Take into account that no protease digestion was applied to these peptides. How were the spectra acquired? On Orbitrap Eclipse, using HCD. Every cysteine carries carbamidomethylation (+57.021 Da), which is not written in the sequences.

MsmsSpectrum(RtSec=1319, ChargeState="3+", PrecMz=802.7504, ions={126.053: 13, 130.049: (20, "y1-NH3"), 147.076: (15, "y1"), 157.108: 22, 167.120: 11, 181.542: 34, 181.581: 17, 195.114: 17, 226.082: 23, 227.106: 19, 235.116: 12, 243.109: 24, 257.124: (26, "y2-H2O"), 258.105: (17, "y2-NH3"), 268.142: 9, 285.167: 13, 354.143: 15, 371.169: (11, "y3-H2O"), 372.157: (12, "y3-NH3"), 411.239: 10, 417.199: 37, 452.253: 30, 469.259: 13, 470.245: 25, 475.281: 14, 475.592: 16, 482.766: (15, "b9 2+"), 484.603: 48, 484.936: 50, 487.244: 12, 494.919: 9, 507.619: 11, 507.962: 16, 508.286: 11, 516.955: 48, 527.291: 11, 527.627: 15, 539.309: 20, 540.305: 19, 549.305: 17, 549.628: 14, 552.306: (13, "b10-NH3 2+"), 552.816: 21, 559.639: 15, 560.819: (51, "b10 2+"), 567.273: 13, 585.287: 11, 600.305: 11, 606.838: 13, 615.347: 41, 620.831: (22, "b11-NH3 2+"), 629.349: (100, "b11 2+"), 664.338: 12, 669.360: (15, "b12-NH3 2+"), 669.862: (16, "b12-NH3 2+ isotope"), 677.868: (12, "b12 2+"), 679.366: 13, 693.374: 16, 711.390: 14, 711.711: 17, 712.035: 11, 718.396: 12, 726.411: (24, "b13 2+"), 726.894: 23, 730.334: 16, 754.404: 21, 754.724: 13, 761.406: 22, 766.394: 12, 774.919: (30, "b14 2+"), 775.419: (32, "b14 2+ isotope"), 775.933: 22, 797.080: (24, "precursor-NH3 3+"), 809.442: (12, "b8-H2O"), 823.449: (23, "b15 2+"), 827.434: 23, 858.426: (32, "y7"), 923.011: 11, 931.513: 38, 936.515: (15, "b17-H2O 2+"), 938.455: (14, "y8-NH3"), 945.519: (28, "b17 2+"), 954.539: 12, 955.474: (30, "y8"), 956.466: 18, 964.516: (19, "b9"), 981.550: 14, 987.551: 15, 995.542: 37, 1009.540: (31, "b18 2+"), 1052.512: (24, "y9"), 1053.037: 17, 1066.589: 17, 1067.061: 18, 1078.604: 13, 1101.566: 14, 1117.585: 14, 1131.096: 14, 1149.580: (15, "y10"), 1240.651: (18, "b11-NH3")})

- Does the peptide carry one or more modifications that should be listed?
  No.

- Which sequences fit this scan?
  RPPKPGGHHRHPPPPPFQNQQ
Match probability: 99%

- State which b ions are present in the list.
  b9, b10, b11, b12, b13, b14, b15, b17 and b18.